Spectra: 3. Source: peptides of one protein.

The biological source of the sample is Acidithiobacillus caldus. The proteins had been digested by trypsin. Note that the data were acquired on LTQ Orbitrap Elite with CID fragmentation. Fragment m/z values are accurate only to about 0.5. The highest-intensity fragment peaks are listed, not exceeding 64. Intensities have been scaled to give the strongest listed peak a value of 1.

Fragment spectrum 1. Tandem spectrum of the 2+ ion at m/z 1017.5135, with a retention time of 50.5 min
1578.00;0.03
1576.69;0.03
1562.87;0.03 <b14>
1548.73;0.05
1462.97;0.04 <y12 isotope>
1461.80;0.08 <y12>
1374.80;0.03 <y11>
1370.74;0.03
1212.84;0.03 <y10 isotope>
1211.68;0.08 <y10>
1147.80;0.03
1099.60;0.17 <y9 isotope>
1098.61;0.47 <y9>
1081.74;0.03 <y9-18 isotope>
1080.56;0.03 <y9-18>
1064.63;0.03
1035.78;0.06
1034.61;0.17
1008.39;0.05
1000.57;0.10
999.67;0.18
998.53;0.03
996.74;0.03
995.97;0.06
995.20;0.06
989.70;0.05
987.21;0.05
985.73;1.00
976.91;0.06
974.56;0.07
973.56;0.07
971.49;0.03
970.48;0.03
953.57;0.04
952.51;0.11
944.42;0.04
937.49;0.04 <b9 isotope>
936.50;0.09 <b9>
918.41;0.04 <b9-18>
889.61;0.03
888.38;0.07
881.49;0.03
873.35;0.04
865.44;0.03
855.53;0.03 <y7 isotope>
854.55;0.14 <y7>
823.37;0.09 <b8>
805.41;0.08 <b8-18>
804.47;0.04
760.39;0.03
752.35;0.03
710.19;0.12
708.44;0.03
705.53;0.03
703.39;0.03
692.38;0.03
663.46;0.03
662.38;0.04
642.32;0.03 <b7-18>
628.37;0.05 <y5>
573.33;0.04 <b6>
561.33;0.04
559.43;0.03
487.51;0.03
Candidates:
* LAAAMDSYIPM[Oxidation]PERPIDK (98%)

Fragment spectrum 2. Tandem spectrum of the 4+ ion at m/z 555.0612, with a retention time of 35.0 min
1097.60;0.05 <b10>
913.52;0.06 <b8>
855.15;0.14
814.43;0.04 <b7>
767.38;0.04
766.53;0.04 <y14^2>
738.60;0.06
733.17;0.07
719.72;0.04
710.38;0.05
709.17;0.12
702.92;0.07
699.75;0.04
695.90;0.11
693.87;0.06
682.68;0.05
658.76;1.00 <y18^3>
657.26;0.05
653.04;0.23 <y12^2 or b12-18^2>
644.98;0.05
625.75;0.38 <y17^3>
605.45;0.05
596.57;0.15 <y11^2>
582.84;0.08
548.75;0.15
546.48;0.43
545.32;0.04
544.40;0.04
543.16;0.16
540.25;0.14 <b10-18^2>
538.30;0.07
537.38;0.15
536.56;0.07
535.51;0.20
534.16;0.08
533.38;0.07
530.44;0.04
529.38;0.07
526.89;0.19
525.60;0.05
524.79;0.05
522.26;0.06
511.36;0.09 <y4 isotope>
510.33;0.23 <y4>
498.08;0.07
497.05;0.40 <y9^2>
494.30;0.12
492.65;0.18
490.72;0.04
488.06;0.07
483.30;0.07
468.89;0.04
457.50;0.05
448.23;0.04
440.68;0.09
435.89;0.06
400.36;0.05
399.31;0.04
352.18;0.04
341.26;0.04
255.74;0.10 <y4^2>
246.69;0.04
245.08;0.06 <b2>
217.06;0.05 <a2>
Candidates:
* DEVERGQVLAKPGSIKPHTR (99%)

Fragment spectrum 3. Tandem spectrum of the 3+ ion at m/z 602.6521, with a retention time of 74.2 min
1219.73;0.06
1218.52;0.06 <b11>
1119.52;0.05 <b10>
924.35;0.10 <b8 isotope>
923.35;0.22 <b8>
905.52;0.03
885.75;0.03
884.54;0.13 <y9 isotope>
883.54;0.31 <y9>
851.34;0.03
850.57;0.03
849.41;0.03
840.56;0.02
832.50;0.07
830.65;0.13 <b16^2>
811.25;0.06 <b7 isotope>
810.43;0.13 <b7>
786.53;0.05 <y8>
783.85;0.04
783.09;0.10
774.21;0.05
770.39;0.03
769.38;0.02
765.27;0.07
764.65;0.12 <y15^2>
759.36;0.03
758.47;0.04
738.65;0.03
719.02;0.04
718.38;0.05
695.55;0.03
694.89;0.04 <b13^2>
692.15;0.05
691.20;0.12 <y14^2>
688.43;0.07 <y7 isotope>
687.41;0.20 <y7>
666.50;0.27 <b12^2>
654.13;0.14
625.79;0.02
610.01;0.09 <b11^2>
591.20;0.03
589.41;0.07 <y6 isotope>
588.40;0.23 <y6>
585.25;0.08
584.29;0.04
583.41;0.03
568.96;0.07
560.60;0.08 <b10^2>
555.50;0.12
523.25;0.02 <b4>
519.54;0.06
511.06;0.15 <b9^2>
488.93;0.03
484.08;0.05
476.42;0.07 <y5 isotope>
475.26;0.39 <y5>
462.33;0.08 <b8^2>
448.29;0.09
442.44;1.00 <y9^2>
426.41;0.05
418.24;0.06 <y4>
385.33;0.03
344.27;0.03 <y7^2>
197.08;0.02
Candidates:
* YDFPGDDIPVVIGSALK (99%)

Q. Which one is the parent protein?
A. Elongation factor Tu (tuf, A0A1E7YQP0).

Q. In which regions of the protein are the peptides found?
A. YDFPGDDIPVVIGSALK (161-177), LAAAMDSYIPMPERPIDK (194-211), DEVERGQVLAKPGSIKPHTR (287-306).

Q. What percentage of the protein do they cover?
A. 55 of 396 amino acid residues (14%).